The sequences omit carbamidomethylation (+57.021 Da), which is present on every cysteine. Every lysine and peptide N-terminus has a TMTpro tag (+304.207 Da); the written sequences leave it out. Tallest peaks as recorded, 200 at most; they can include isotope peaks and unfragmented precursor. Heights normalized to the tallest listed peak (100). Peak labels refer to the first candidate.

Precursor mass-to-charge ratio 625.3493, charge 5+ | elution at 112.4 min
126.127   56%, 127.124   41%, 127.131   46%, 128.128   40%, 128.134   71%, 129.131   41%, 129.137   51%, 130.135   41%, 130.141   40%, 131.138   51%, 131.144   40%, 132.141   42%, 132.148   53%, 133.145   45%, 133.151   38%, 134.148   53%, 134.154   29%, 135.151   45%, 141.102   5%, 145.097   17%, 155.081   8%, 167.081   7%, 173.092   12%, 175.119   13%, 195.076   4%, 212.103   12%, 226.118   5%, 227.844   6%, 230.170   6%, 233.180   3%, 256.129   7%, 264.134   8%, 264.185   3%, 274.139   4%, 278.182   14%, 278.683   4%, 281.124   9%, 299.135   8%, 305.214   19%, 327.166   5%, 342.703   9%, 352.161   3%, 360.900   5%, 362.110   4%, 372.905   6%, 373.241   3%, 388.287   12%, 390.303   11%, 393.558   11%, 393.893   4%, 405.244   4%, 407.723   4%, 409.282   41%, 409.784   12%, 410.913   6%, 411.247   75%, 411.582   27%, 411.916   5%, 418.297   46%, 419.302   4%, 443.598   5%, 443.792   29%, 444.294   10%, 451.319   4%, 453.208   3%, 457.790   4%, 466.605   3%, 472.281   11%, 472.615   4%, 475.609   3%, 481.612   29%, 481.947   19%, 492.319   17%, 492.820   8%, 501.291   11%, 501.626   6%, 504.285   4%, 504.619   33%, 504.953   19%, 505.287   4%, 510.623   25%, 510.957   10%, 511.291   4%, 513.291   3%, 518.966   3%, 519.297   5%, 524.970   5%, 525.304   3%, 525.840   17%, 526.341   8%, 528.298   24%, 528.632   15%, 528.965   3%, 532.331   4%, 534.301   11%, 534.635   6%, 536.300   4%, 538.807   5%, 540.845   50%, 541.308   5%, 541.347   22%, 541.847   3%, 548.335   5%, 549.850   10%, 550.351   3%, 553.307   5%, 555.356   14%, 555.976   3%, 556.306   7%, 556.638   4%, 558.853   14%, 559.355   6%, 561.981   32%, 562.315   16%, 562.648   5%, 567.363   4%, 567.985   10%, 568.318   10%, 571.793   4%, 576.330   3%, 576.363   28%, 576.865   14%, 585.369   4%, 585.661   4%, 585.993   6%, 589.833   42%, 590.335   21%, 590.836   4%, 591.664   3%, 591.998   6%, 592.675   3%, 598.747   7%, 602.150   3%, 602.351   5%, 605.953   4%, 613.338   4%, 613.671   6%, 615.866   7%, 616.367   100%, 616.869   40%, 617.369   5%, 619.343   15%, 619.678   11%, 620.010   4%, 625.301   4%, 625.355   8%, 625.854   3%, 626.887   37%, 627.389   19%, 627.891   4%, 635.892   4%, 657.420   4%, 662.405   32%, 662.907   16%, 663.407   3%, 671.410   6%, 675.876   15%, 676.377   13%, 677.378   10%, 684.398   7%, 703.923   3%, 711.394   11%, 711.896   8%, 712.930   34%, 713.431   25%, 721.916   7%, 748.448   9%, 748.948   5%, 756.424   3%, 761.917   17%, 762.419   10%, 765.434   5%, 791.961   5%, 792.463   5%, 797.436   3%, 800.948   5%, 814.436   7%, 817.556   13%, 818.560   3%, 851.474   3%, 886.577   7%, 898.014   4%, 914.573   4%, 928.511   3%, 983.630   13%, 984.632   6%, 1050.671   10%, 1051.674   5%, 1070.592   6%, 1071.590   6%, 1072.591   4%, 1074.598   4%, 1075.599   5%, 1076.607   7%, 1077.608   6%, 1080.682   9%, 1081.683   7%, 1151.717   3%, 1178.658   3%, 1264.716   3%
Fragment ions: 175.119 y1 +R; 817.556 y4 +PLK; 409.282 y4 2+; 541.308 y6 2+ +PS[Phospho]; 1178.658 y7 +P; 589.833 y7 2+; 393.558 y7 3+; 675.876 y9 2+ +TA; 711.394 y10 2+ +A; 761.917 y11 2+ +T; 797.436 y12 2+ +A; 418.297 b1 +I; 555.356 b2 +H; 278.182 b2 2+; 684.398 b3 +E; 342.703 b3 2+; 558.853 b4 2+ +K; 372.905 b4 3+; 616.367 b5 2+ +D; 411.247 b5 3+; 443.598 b6 3+ +P; 721.916 b7 2+ +N; 481.612 b7 3+; 765.434 b8 2+ +S; 510.623 b8 3+; 800.948 b9 2+ +A; 534.301 b9 3+; 851.474 b10 2+ +T; 567.985 b10 3+; 591.664 b11 3+ +A; 886.577 y5-H3PO4; 443.792 y5-H3PO4 2+; 983.630 y6-H3PO4; 492.319 y6-H3PO4 2+; 1080.682 y7-H3PO4; 540.845 y7-H3PO4 2+; 1151.717 y8-H3PO4; 576.363 y8-H3PO4 2+; 662.405 y10-H3PO4 2+; 712.930 y11-H3PO4 2+; 748.448 y12-H3PO4 2+; 791.961 y13-H3PO4 2+; 549.850 b4-H2O 2+; 756.424 b8-H2O 2+; 928.511 b12-H2O 2+; 390.303 a1; 145.097 internal-AT-CO; 155.081 internal-AT-H2O; 173.092 internal-AT; 212.103 internal-PN; 256.129 internal-TAT-H2O; 274.139 internal-TAT; 281.124 internal-PNS-H2O; 299.135 internal-PNS; 362.110 internal-PPS[Phospho]; 548.335 internal-KD; 677.378 internal-EKD; 814.436 internal-HEKD; 305.214 intact tag; 126.127 tag reporter; 127.124 tag reporter; 127.131 tag reporter; 128.128 tag reporter; 128.134 tag reporter; 129.131 tag reporter; 129.137 tag reporter; 130.135 tag reporter; 130.141 tag reporter; 131.138 tag reporter; 131.144 tag reporter; 132.141 tag reporter; 132.148 tag reporter; 133.145 tag reporter; 133.151 tag reporter; 134.148 tag reporter; 134.154 tag reporter; 135.151 tag reporter; 278.683 b2 2+ M+1; 373.241 b4 3+ M+1; 393.893 y7 3+ M+1; 409.784 y4 2+ M+1; 411.582 b5 3+ M+1; 411.916 b5 3+ M+2; 419.302 b1 M+1; 444.294 y5-H3PO4 2+ M+1; 481.947 b7 3+ M+1; 492.820 y6-H3PO4 2+ M+1; 510.957 b8 3+ M+1; 511.291 b8 3+ M+2; 534.635 b9 3+ M+1; 541.347 y7-H3PO4 2+ M+1; 541.847 y7-H3PO4 2+ M+2; 550.351 b4-H2O 2+ M+1; 559.355 b4 2+ M+1; 568.318 b10 3+ M+1; 576.865 y8-H3PO4 2+ M+1; 590.335 y7 2+ M+1; 590.836 y7 2+ M+2; 591.998 b11 3+ M+1; 616.869 b5 2+ M+1; 617.369 b5 2+ M+2; 662.907 y10-H3PO4 2+ M+1; 663.407 y10-H3PO4 2+ M+2; 676.377 y9 2+ M+1; 711.896 y10 2+ M+1; 713.431 y11-H3PO4 2+ M+1; 748.948 y12-H3PO4 2+ M+1; 762.419 y11 2+ M+1; 792.463 y13-H3PO4 2+ M+1; 818.560 y4 M+1; 984.632 y6-H3PO4 M+1; 1081.683 y7-H3PO4 M+1
Candidates: {"IHEKDPNSATATAPPS[Phospho]PLKR": 0.99}
Intensity explained: 78%; Bond coverage: 15 of 19; Protein match: Ras-responsive element-binding protein 1 (RREB1, Q92766); Location: 146-165; Species: Homo sapiens; Precursor neutral mass: 3121.710 Da

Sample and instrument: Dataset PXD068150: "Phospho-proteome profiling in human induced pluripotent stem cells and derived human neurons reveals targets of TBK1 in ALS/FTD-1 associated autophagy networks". The material is from Homo sapiens. Recorded for this sample: method: TMTpro 18-plex, Orbitrap HCD MS2. The proteins had been digested by trypsin. Fragmentation = HCD.